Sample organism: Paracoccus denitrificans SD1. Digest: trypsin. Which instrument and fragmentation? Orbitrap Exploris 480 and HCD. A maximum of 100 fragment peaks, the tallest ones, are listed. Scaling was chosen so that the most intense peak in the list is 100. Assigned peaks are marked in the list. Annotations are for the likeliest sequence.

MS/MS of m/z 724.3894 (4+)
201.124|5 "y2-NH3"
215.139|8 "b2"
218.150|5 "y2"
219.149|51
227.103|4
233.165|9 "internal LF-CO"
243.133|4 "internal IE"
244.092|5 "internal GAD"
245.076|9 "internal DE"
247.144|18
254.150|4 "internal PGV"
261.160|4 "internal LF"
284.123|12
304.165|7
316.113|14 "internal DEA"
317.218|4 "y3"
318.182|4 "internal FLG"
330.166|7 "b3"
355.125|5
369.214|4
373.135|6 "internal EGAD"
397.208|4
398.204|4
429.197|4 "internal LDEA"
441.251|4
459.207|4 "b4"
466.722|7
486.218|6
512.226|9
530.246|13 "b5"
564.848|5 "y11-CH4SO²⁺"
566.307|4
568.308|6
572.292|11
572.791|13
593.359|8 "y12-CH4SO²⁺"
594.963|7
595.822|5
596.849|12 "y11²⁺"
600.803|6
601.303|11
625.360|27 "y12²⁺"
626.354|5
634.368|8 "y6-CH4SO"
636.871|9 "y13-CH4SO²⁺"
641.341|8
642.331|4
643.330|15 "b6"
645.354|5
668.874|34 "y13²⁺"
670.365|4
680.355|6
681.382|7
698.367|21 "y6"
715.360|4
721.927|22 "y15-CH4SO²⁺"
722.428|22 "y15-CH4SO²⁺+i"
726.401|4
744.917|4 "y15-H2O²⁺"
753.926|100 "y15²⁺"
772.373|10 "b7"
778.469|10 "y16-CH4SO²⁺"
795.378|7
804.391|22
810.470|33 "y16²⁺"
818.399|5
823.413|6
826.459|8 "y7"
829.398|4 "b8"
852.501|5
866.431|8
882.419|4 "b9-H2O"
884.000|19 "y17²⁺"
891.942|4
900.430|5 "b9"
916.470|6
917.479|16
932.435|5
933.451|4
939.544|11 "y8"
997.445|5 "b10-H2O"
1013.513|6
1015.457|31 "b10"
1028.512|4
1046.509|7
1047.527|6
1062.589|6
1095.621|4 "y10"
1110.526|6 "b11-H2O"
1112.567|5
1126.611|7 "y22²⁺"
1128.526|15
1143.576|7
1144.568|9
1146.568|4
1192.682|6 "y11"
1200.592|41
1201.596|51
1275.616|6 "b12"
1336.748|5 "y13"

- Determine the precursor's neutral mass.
  Using (m/z − 1.00728) × 4, the mass is 2893.528 Da.

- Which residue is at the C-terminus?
  It is lysine (K).

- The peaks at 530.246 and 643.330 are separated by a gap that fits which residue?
  The interval measures 113.084 and matches leucine or isoleucine (L/I), residue mass 113.084.

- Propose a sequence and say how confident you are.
  1) TLDEAIEGADLFLGLSGPGVLKPHM[+15.9949]VAK [99%]

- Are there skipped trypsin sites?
  The peptide contains none.

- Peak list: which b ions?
  b2, b3, b4, b5, b6, b7, b8, b9, b10 and b12.

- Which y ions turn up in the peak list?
  y2, y3, y6, y7, y8, y10, y11, y12, y13, y15, y16, y17 and y22.

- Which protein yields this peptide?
  Malate dehydrogenase (Oxaloacetate-decarboxylating) (NADP(+))., Phosphate acetyltransferase (Pden_2224, A1B472), residues 252 to 279.